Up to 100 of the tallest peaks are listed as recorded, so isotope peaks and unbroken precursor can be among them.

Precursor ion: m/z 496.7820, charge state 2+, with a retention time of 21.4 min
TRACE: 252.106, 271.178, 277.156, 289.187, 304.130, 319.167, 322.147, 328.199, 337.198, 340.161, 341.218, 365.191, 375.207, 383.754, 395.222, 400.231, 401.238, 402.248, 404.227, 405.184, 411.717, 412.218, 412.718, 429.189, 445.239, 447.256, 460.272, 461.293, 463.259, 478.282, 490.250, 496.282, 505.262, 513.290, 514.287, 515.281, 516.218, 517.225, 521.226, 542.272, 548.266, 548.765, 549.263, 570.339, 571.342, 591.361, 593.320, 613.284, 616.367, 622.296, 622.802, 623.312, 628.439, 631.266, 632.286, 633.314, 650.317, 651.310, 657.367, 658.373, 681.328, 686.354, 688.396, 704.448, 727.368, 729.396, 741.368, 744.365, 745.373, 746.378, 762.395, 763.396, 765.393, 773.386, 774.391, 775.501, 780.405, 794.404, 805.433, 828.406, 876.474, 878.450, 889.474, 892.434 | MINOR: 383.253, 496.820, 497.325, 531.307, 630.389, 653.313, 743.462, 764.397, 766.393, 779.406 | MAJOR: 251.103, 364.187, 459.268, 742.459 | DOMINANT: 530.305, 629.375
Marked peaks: 251.103 [b(2)], 252.106 [b(2)+i], 277.156 [int(YL)], 328.199 [y(3)-NH3], 341.218 [int(LVAG)], 364.187 [b(3)], 365.191 [b(3)+i], 402.248 [y(4)], 459.268 [y(5)], 460.272 [y(5)+i], 463.259 [b(4)], 530.305 [y(6)], 531.307 [y(6)+i], 629.375 [y(7)], 742.459 [y(8)], 743.462 [y(8)+i]
Proposed peptide: SYLVAGGLGR (98%)
Modifications: none; Formula: C44H73N13O13; Calculated monoisotopic mass: 991.5451 Da; Error: +4.4 ppm; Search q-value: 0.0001; Protein match: Non-ribosomal peptide synthase/polyketide synthase (MXAN_4299, Q1D4E9); Location: 2587-2596; Species: Myxococcus xanthus; Measured neutral mass: 991.549 Da; Order taken from the database: S1-Y2, G7-R10

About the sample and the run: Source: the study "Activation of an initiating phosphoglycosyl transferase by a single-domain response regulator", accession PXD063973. This sample is of Myxococcus xanthus DK 1622 origin. enzyme=trypsin. The mass spectrometer used was Orbitrap Exploris 480, with HCD as the fragmentation method.